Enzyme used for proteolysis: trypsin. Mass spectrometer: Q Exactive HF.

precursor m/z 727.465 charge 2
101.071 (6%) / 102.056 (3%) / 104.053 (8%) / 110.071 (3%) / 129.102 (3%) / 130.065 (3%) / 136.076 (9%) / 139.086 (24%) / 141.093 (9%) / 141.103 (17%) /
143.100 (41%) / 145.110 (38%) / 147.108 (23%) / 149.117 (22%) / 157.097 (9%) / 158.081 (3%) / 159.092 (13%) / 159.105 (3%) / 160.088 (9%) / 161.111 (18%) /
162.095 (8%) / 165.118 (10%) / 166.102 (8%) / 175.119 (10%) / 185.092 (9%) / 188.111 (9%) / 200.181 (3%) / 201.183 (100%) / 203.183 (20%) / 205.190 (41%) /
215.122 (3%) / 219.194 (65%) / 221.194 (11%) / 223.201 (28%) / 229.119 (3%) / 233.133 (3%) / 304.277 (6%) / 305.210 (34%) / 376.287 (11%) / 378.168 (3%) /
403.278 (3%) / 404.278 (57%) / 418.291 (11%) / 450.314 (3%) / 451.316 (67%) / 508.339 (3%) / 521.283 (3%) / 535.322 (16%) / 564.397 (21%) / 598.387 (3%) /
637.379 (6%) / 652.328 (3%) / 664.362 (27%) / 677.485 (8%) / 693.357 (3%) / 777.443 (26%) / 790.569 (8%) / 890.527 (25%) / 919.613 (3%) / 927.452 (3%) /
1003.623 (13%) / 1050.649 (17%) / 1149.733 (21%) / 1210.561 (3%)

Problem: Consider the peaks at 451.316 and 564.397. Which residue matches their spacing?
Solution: A gap of 113.081 fits leucine or isoleucine (L/I), residue mass 113.084.

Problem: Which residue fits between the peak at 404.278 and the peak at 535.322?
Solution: The spacing of 131.044 matches methionine (M), whose residue mass is 131.040.

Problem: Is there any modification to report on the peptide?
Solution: Yes, the peptide is modified: an iTRAQ 8-plex tag on the N-terminus and an iTRAQ 8-plex tag on K7.

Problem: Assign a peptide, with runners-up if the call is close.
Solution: [+304.2054]-VMELLLK[+304.2054] [almost certain, 99%]

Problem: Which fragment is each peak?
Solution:
- 102.056: immonium E
- 104.053: immonium M
- 305.210: intact tag
- 376.287: a1
- 404.278: b1
- 451.316: y1
- 535.322: b2
- 564.397: y2
- 664.362: b3
- 677.485: y3
- 777.443: b4
- 790.569: y4
- 890.527: b5
- 919.613: y5
- 1003.623: b6
- 1050.649: y6

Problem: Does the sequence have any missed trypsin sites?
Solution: No missed cleavages.

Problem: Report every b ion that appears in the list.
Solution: b1, b2, b3, b4, b5 and b6.

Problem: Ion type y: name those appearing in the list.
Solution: y1, y2, y3, y4, y5 and y6.

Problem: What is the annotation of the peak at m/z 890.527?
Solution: m/z 890.527, ion b5, the first 5 residues (VMELL), charge 1+.